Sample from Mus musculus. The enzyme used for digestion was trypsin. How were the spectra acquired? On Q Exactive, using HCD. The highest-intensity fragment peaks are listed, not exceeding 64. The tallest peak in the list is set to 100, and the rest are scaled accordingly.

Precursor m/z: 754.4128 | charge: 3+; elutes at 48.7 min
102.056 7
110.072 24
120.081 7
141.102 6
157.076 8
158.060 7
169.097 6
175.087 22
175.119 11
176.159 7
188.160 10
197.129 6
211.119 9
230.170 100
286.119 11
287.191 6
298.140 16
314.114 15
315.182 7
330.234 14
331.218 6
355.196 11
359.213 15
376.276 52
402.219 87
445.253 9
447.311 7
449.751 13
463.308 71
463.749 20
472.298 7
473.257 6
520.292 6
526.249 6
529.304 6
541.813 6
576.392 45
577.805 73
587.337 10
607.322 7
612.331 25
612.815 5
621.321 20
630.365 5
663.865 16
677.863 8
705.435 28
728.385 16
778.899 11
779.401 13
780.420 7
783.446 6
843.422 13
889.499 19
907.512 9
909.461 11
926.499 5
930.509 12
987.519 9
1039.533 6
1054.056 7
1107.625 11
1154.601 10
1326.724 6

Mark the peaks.
230.170 is tag ion, 402.219 is b2, 577.805 is b9 2+, 463.308 is y2, 376.276 is y1, 576.392 is y3, 705.435 is y4, 612.331 is b4-NH3, 621.321 is b10 2+, 463.749 is b7 2+, 889.499 is y5-H2O, 298.140 is internal-PAE, 843.422 is b13 2+, 779.401 is b12 2+ iso1, 930.509 is y14 2+, 778.899 is b12 2+, 1107.625 is y7, 355.196 is b5-NH3 2+, 909.461 is b7-NH3, 1154.601 is b9, 907.512 is y5, 677.863 is b11 2+, 780.420 is b6-NH3, 102.056 is E immonium, 315.182 is b4 2+, 169.097 is internal-PA, 473.257 is b3, 287.191 is b1, 141.102 is internal-PA-CO, 526.249 is internal-PAEID, 520.292 is b8 2+

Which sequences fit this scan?
(+229.16)-GDARPAEIDSLW(+15.99)EISK(+229.16)
Assignment confidence: fairly confident

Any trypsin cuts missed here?
None.

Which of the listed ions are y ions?
y1, y2, y3, y4, y5, y7 and y14.

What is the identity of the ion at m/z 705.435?
The ion observed at m/z 705.435 is y4. It represents the last 4 residues (EISK), charge 1+.

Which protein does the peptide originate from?
NADH dehydrogenase [ubiquinone] flavoprotein 1, mitochondrial (Ndufv1, Q91YT0), residues 402 to 417.